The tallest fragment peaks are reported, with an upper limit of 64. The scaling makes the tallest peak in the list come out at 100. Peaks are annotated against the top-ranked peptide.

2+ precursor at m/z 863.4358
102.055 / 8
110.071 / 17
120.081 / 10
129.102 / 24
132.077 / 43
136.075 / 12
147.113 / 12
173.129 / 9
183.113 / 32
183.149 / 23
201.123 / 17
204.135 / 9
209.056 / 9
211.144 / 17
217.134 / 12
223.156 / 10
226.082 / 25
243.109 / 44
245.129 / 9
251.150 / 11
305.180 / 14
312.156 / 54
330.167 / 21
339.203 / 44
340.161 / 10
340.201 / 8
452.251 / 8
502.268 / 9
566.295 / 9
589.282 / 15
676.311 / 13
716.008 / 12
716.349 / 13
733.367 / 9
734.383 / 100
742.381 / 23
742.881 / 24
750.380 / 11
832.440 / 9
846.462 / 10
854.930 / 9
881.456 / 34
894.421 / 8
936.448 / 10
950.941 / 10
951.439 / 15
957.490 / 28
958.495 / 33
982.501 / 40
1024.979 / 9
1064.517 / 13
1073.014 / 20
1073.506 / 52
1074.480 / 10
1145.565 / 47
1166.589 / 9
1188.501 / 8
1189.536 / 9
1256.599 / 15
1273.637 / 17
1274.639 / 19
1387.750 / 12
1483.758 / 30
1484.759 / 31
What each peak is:
147.113  y1
204.135  y2
305.180  y3
452.251  y4
566.295  y5
734.383  y7
881.456  y8
982.501  y9
1145.565  y10
1273.637  y11
1483.758  y13
742.381  y13^2+
243.109  b2
340.161  b3
129.102  y1-H2O
226.082  b2-NH3
1256.599  b11-H2O
854.930  prec-NH3^2+
339.203  internal QPL
502.268  internal PLQY
750.380  internal PLQYTF
120.081  imm F
136.075  imm Y
742.881  y13^2+ isotope
1274.639  y11 isotope
1484.759  y13 isotope
Suggested sequence: NQPLQYTFPANFTGK
P(correct): 0.99
PTMs: none; Chemical formula: C80H116N20O23; Calculated mass: 1724.8522 Da; Precursor error: +2.8 ppm; Intensity explained: 50%; Backbone bonds with an ion: 12 of 14; Measured neutral mass: 1724.857 Da

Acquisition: Species listed for the study: Cellulophaga lytica and Pseudosulfitobacter pseudonitzschiae. Sample details: material: cells from agar colonies; medium: RMAR agar (1.2% agar). The protein sample was treated with trypsin for digestion. The instrument in this experiment was Orbitrap Exploris 480; ions were fragmented by HCD.